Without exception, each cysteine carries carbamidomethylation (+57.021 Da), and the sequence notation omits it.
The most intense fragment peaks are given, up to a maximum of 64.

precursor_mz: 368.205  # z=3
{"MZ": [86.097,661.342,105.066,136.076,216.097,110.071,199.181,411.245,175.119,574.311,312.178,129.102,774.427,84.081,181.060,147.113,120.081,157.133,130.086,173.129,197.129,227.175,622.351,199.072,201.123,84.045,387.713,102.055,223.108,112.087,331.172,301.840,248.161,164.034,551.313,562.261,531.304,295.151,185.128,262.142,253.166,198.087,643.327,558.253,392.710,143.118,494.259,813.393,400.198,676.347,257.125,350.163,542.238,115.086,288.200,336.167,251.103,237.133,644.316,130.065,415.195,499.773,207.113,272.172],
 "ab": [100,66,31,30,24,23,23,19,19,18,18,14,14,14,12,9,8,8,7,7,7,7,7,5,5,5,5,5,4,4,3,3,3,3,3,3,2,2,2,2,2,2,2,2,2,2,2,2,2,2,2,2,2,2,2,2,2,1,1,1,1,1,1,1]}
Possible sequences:
1. SQILSYVHR: very strong
Chemical formula: C49H79N15O14
Monoisotopic mass: 1101.5931 Da
Explained intensity: 71%
Protein match: DNA replication licensing factor MCM4 (SMACR_05830, A0A8S8ZN05)
Protein's organism: Sordaria macrospora
Neutral mass: 1101.593 Da
Fragment ions: 175.119 [y1], 312.178 [y2], 411.245 [y3], 574.311 [y4], 661.342 [y5], 331.172 [y5++], 774.427 [y6], 387.713 [y6++], 216.097 [b2], 295.151 [y2-NH3], 643.327 [y5-H2O], 644.316 [y5-NH3], 499.773 [y8-NH3++], 198.087 [b2-H2O], 199.072 [b2-NH3], 173.129 [internal LS-CO], 199.181 [internal IL-CO], 201.123 [internal LS], 223.108 [internal SY-CO], 227.175 [internal IL], 237.133 [internal VH], 251.103 [internal SY], 400.198 [internal YVH], 84.045 [imm Q-NH3], 86.097 [imm L/I], 110.071 [imm H], 112.087 [imm R-NH3], 136.076 [imm Y]

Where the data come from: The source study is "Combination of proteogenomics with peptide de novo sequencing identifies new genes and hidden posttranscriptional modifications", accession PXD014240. The sample material stems from Sordaria macrospora. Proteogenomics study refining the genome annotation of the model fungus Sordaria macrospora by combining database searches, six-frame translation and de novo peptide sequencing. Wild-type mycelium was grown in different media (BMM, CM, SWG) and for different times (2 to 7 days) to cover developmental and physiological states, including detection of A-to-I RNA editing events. The protease here was trypsin.